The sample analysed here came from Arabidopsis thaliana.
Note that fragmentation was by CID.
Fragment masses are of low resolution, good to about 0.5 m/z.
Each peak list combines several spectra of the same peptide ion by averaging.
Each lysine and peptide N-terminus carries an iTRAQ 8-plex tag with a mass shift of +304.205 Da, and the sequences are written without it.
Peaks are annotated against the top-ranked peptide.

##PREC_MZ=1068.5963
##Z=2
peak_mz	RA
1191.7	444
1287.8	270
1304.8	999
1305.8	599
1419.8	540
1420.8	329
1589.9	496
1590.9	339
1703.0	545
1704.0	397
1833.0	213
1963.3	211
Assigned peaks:
  1191.7 y11
  1287.8 y12-NH3
  1304.8 y12
  1305.8 y12 isotope
  1419.8 y13
  1420.8 y13 isotope
  1589.9 y15
  1590.9 y15 isotope
  1703.0 y16
  1704.0 y16 isotope
ID: ELGIDLVIEGTGVFVDR - possible; else ELGIDIVIEGTGVFVDR - possible
Mass alone cannot separate the I and L versions.